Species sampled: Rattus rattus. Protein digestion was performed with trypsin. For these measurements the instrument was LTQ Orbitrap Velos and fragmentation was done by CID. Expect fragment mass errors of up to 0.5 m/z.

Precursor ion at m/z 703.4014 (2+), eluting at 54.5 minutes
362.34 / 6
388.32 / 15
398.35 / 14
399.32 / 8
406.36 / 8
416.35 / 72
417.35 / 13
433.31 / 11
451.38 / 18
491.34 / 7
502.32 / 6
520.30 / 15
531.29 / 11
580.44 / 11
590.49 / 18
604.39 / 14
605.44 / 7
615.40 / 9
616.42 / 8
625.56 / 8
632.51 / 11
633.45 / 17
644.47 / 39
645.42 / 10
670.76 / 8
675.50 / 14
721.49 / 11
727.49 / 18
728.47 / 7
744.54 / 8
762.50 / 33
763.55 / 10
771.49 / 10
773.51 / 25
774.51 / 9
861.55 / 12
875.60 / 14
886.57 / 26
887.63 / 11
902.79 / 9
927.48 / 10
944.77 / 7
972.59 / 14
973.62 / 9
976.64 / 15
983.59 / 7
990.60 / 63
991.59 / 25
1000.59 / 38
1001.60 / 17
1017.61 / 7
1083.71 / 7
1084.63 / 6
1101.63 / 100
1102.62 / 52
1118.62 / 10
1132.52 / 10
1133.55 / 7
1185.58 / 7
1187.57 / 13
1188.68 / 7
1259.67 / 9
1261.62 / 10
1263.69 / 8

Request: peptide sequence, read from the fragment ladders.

Neutral mass 1404.788 Da (precursor m/z 703.4014, 2+).

y ions, from the C-terminus, starting at water plus a proton (19.018):
y 416.35: +397.33 = a gap of unknown composition
y 531.29: +114.94 = D
y 644.47: +113.18 = L/I
y 773.51: +129.04 = E
y 886.57: +113.06 = L/I
y 1000.59: +114.02 = N
From the final y ion to the whole peptide (MH+): 405.21 = T with the terminal +304.21

From the N-terminus, the b series, with one proton (1.007) as its origin:
b1 406.36: +405.35 = T with the terminal +304.21
b2 520.30: +113.94 = N
b3 633.45: +113.15 = L/I
b4 762.50: +129.05 = E
b5 875.60: +113.10 = L/I
b6 990.60: +115.00 = D
b7 1118.62: +128.02 = Q
The whole peptide (MH+ - H2O) lies 269.16 above the last b ion, matching a gap consistent with L/I + R

These singly charged ions give only part of the sequence: [+304.2054]-TNLELDQ[269.16 Da]. Each L may be isoleucine.

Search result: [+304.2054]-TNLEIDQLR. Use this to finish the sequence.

Gap 269.16 -> LR (269.185)
Its calculated mass is 1404.788 Da, and the precursor gives 1404.788.

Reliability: 0.99
Annotated peaks: [(398.35, "y3-H2O+"), (406.36, "b1+"), (416.35, "y3+"), (417.35, "y3+ isotope"), (502.32, "b2-H2O+"), (520.30, "b2+"), (531.29, "y4+"), (615.40, "b3-H2O+"), (633.45, "b3+"), (644.47, "y5+"), (645.42, "y5+ isotope"), (744.54, "b4-H2O+"), (762.50, "b4+"), (763.55, "b4+ isotope"), (773.51, "y6+"), (774.51, "y6+ isotope"), (875.60, "b5+"), (886.57, "y7+"), (887.63, "y7+ isotope"), (972.59, "b6-H2O+"), (983.59, "y8-NH3+"), (990.60, "b6+"), (991.59, "b6+ isotope"), (1000.59, "y8+"), (1001.60, "y8+ isotope"), (1101.63, "b7-NH3+"), (1102.62, "b7-NH3+ isotope"), (1118.62, "b7+")]